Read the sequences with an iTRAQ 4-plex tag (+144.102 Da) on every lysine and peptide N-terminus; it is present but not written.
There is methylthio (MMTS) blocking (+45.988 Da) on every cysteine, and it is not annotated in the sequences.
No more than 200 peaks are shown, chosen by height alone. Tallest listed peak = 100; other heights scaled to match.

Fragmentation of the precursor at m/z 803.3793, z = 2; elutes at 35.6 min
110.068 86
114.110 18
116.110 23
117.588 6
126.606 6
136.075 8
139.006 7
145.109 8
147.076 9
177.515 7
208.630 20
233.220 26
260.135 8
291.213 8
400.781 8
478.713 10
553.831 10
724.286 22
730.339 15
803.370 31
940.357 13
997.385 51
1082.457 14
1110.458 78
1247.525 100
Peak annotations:
y_1 147.076
b_1 260.135
b_5 724.286
b_7 940.357
b_8 997.385
b_9 1110.458
b_10 1247.525
b_12^2 730.339
precursor^2 803.370
immonium H 110.068
immonium Y 136.075
intact tag 145.109
reporter 114.110
reporter 116.110
Interpretation: DYGEDSEGLHIVQ
Est. probability: 0.99
Theoretical neutral mass: 1604.7440 Da; Explained intensity: 79%; Backbone bonds with an ion: 7 of 12; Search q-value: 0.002; Neutral mass: 1604.744 Da; Stretches of unproven order: Y2-D5, S6-E7, I11-V12

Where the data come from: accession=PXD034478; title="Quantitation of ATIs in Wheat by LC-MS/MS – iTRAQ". Species in the dataset: Triticum aestivum and Triticum turgidum subsp. durum. Conditions of this sample: material: wholemeal flour (grain); extract: total extractable protein (50% 1-propanol, Tris-HCl, DTT), tryptic peptides; itraq mix: control cultivar (114, 116) and ATI-silenced line (115, 117). Digestion enzyme: trypsin. Note that the instrument was Q Exactive HF.